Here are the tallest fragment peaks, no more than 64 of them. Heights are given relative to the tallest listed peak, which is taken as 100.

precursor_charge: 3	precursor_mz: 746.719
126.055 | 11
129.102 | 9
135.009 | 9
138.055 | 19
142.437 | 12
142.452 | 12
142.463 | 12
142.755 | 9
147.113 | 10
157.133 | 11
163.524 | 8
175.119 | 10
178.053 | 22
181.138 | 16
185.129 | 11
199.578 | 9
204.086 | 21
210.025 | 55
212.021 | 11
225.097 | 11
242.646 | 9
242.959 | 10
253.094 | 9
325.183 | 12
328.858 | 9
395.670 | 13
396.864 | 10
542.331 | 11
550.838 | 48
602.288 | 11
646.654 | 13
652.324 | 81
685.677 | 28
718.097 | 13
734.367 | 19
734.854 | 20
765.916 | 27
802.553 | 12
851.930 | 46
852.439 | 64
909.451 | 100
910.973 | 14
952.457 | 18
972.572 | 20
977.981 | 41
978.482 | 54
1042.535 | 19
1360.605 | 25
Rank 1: ALVHDGDTVSVHR[Label:13C(6)]PGFYAER[Label:13C(6)] (fairly high, 90%)
Mods: a heavy SILAC label on R13 and a heavy SILAC label on R20
Share of listed intensity explained: 43%
Bonds covered: 6 of 19
Species: Homo sapiens
Neutral mass: 2237.135 Da
Stretches of unproven order: A1-L2, G6-D7, T8-E19
Interpreted peaks: 181.138 (y1), 765.916 (y13^2), 851.930 (y15^2), 909.451 (y16^2), 977.981 (y17^2), 652.324 (y17^3), 185.129 (b2), 157.133 (a2), 852.439 (y15^2 isotope), 978.482 (y17^2 isotope)

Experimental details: The biological source of the sample is Homo sapiens. Recorded for this sample: strain: HEK293T; material: cells; extract: FLAG pull-down of PP7-tagged RNA. The digesting enzyme was trypsin. Instrument used: Orbitrap Fusion. Fragmentation used: HCD.